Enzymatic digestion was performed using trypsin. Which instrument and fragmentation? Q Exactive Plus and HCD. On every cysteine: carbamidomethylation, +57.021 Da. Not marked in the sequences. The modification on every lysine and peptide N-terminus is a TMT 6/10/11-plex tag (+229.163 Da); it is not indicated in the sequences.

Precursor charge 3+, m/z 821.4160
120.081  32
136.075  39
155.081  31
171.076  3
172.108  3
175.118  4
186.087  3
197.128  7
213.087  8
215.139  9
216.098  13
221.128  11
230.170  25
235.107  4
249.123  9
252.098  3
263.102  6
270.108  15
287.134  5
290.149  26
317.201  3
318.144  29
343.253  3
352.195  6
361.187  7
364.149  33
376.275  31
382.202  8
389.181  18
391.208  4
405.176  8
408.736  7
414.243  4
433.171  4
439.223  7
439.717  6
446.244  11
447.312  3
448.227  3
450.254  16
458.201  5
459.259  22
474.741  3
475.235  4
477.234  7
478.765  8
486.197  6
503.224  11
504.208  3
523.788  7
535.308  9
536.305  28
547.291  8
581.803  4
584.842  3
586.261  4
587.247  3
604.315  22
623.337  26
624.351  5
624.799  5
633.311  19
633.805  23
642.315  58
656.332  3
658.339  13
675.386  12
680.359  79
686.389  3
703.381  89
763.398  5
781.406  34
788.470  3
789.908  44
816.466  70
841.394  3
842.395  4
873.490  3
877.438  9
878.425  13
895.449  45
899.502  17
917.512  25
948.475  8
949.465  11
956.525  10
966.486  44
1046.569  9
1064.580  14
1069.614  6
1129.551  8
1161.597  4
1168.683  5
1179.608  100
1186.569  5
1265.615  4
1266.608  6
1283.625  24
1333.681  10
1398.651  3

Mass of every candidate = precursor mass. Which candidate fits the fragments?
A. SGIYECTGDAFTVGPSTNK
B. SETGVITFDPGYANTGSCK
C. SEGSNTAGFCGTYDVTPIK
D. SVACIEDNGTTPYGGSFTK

Result: B, SETGVITFDPGYANTGSCK.

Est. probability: 99%
Matched peaks: 376.275 -> y1, 536.305 -> y2, 623.337 -> y3, 680.359 -> y4, 781.406 -> y5, 391.208 -> y5++, 895.449 -> y6, 448.227 -> y6++, 966.486 -> y7, 1129.551 -> y8, 1186.569 -> y9, 1283.625 -> y10, 642.315 -> y10++, 1398.651 -> y11, 317.201 -> b1, 446.244 -> b2, 547.291 -> b3, 604.315 -> b4, 703.381 -> b5, 816.466 -> b6, 917.512 -> b7, 1064.580 -> b8, 1179.608 -> b9, 1333.681 -> b11, 763.398 -> y5-H2O, 382.202 -> y5-H2O++, 877.438 -> y6-H2O, 878.425 -> y6-NH3, 439.223 -> y6-H2O++, 439.717 -> y6-NH3++, 948.475 -> y7-H2O, 949.465 -> y7-NH3, 474.741 -> y7-H2O++, 475.235 -> y7-NH3++, 1265.615 -> y10-H2O, 633.311 -> y10-H2O++, 633.805 -> y10-NH3++, 899.502 -> b7-H2O, 1046.569 -> b8-H2O, 1161.597 -> b9-H2O, 675.386 -> a5, 788.470 -> a6, 155.081 -> internal PG, 186.087 -> internal AN, 197.128 -> internal IT-H2O, 213.087 -> internal DP, 215.139 -> internal IT, 216.098 -> internal NT, 221.128 -> internal TF-CO, 235.107 -> internal YA, 249.123 -> internal TF, 263.102 -> internal FD, 270.108 -> internal DPG, 287.134 -> internal ANT, 318.144 -> internal PGY, 364.149 -> internal TFD, 389.181 -> internal PGYA, 433.171 -> internal DPGY, 477.234 -> internal ITFD, 503.224 -> internal PGYAN, 120.081 -> immonium F, 136.075 -> immonium Y, 230.170 -> tag ion, 1266.608 -> y10-H2O isotope